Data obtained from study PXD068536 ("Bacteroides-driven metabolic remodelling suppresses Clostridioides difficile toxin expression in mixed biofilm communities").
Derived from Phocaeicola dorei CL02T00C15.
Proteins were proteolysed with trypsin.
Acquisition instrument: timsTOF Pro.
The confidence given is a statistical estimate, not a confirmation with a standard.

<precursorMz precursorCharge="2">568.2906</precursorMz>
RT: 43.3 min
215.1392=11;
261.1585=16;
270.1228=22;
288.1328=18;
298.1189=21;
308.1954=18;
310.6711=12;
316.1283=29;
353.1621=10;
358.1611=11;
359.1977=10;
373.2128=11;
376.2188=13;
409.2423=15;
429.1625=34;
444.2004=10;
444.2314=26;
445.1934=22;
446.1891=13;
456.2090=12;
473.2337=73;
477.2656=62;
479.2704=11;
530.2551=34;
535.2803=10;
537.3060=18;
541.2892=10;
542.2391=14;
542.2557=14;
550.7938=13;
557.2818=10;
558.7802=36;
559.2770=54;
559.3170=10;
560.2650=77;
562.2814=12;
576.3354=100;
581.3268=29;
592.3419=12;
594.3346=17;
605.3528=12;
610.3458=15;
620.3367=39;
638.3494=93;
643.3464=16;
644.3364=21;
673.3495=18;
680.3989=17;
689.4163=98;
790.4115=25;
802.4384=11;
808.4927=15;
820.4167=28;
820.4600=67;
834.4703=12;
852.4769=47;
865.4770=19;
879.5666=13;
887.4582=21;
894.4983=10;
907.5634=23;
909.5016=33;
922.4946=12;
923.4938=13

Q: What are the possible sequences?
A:
* EWMLVTAGTK, probability 90%

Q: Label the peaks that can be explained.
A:
288.1328 → a2
298.1189 → b2-18
316.1283 → b2
376.2188 → y4
429.1625 → b3-18
477.2656 → y5
542.2391 → b4-18
576.3354 → y6
689.4163 → y7
820.4600 → y8

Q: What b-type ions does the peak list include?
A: b2.

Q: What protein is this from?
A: Flavin reductase family protein (FSA04_02755, A0A5C6LFX9), residues 20 to 29; number of other genes with the same peptide: 5.

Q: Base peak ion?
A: m/z 576.3354 is labelled y6, which refers to the last 6 residues (VTAGTK), charge 1+.

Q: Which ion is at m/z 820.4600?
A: m/z 820.4600 is assigned as y8, that is, the last 8 residues (MLVTAGTK), charge 1+.